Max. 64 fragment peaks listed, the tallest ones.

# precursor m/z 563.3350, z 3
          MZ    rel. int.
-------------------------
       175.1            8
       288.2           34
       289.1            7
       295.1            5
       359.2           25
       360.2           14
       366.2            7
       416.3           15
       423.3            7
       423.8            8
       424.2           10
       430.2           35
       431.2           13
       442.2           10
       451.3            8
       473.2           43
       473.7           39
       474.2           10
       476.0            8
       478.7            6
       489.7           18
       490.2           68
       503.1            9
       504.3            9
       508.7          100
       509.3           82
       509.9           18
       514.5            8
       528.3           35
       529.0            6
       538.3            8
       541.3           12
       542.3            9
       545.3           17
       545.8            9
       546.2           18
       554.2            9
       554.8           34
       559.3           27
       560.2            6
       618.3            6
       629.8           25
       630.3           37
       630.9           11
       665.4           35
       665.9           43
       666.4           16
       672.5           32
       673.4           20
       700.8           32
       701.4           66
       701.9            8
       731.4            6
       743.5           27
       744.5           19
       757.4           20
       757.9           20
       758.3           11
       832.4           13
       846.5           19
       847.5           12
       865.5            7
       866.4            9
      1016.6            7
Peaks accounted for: 175.1 (y1 +R), 288.2 (y2 +L), 359.2 (y3 +A), 430.2 (y4 +A), 559.3 (y5 +E), 672.5 (y6 +L), 743.5 (y7 +A), 618.3 (b3 +(tmtpro)-AEL), 731.4 (b4 +L), 846.5 (b5 +D), 423.8 (b5 2+), 473.2 (b6 2+ +V), 1016.6 (b7 +A), 508.7 (b7 2+), 630.3 (b9 2+ +LE), 665.9 (b10 2+ +A), 701.4 (b11 2+ +A), 757.4 (b12 2+ +L), 541.3 (y5-H2O), 431.2 (y4 13C), 560.2 (y5 13C), 847.5 (b5 13C)
Proposed sequence: (tmtpro)-AELLDVALEAALR
Confidence in the match: 90%
Other candidates: none in contention
Calculated monoisotopic mass: 1686.9841 Da; Bond coverage: 10 of 12; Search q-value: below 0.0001; Precursor neutral mass: 1686.983 Da

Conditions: Organism(s): Streptomyces formicae. Conditions of this sample: material: whole-cell biomass; medium: SFM agar; time: 5 days growth. Proteolysis was carried out with trypsin. Acquisition: CID on Orbitrap Eclipse. Expect fragment mass errors of up to 0.5 m/z.